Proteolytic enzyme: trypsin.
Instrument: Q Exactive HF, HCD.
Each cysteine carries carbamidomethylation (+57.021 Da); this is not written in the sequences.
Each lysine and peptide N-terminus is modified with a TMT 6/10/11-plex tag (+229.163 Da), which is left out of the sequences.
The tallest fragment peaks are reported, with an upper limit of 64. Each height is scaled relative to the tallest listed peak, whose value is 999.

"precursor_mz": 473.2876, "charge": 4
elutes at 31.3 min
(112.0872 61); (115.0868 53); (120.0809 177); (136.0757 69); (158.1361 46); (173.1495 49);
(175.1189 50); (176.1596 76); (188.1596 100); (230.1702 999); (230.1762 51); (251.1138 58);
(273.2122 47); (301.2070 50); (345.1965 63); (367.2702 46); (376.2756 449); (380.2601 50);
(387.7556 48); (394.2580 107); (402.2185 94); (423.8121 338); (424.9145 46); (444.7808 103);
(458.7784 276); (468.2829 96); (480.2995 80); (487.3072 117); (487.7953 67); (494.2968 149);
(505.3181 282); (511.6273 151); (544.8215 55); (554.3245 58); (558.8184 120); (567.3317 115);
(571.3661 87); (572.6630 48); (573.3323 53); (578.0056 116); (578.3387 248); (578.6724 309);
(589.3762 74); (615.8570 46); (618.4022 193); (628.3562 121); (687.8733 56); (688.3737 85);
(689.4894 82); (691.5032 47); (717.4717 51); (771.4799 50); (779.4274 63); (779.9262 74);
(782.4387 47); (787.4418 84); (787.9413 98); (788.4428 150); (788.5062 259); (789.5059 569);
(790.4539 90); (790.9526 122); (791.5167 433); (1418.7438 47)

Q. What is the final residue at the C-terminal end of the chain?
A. K = lysine.

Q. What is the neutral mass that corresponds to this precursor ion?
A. Mass (neutral) 1889.121 Da, computed as (m/z − 1.00728) × 4.

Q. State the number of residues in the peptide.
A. 10 amino acid residues.

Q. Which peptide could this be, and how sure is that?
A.
  AKEEAERLEK [very strong, 99%]

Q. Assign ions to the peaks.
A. 112.0872 -> imm R-NH3, 230.1702 -> intact tag, 273.2122 -> a1, 301.2070 -> b1, 376.2756 -> y1, 387.7556 -> y4^2, 394.2580 -> b3^2, 424.9145 -> b7^3, 458.7784 -> b4^2, 487.3072 -> y2-H2O, 487.7953 -> y6^2, 494.2968 -> b5^2, 505.3181 -> y2, 558.8184 -> b6^2, 618.4022 -> y3, 628.3562 -> b7-NH3^2

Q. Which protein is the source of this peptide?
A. Radixin (RDX, P35241), residues 382 to 391.